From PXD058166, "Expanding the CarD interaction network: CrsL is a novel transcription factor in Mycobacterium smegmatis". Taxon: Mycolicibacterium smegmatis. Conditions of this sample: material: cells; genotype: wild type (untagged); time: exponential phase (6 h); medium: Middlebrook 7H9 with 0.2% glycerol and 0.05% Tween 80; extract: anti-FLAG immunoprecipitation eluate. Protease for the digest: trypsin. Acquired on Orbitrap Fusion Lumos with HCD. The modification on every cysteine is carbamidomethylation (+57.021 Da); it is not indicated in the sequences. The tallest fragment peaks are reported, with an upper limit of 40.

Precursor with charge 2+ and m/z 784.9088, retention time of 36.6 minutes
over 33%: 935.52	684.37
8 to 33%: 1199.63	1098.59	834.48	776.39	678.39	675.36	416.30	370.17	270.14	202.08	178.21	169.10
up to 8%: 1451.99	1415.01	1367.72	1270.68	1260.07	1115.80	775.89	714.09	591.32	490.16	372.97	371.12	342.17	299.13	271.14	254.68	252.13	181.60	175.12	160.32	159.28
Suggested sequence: SNPATYTGVFDKIR, confident, 99%
Molecular formula: C70H109N19O22 | Precursor error: +2.3 ppm | Explained intensity: 84% | Bond coverage: 9 of 13 | From protein: UvrABC system protein A (uvrA, A0QYW4) | Residues: 709-722 | Measured neutral mass: 1567.803 Da | Order taken from the database: S1-N2, G8-V9, F10-D11, K12-I13
Ion assignments: 169.10 [internal PA]; 175.12 [y1]; 202.08 [b2]; 252.13 [internal PAT-H2O]; 270.14 [internal PAT]; 271.14 [a3]; 299.13 [b3]; 342.17 [a4]; 370.17 [b4]; 416.30 [y3]; 591.32 [y10-H2O(2+)]; 675.36 [y12-H2O(2+)]; 678.39 [y5]; 684.37 [y12(2+)]; 775.89 [prec-H2O(2+)]; 776.39 [prec-NH3(2+)]; 834.48 [y7]; 935.52 [y8]; 1098.59 [y9]; 1199.63 [y10]; 1270.68 [y11]; 1367.72 [y12]